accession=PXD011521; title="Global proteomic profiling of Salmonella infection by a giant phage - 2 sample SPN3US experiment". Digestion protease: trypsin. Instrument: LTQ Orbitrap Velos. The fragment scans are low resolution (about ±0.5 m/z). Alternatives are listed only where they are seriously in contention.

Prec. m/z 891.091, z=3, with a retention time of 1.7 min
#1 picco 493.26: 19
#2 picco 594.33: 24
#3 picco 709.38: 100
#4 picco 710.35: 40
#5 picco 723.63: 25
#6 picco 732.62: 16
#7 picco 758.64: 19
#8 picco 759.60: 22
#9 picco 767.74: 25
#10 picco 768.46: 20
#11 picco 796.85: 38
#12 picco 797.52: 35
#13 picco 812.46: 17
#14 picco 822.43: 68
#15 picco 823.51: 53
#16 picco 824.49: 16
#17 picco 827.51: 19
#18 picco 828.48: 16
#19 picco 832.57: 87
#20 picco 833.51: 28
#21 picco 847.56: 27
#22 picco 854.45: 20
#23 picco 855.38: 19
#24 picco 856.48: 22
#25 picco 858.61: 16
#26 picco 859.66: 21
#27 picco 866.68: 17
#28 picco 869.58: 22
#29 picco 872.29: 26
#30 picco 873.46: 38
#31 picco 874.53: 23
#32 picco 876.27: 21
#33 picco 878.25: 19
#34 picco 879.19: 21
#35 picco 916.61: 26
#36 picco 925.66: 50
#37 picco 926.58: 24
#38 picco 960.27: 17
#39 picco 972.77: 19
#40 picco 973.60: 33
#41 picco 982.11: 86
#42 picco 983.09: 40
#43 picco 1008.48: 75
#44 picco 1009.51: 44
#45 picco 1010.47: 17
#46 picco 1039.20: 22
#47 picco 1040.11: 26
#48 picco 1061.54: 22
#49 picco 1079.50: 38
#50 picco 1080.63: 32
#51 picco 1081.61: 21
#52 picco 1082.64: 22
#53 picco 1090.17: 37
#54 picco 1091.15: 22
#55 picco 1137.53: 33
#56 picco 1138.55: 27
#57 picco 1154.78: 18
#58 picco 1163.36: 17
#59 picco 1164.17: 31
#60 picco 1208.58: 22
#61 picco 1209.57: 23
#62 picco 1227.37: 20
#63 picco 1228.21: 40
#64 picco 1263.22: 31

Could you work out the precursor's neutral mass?
In daltons, 2670.251, from (m/z − 1.00728) × 3.

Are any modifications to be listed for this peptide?
Yes. To be listed: carbamidomethylation on C3.

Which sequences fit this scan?
ELC[Carbamidomethyl]HLPDLTPESAAEWLDTFQAK - 99%

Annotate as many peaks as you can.
- 493.26: y4
- 594.33: y5
- 709.38: y6
- 710.35: y6 13C
- 732.62: b13^2
- 796.85: y14^2
- 822.43: y7
- 832.57: b15^2
- 847.56: y15^2
- 916.61: b16-H2O^2
- 925.66: b16^2
- 982.11: b17^2
- 1008.48: y8
- 1009.51: y8 13C
- 1061.54: b9-H2O
- 1079.50: b9
- 1080.63: b9 13C
- 1090.17: b19^2
- 1137.53: y9
- 1138.55: y9 13C
- 1208.58: y10
- 1263.22: b22^2

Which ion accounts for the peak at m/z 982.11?
At m/z 982.11: b17^2, corresponding to the first 17 residues (ELCHLPDLTPESAAEWL), charge 2+.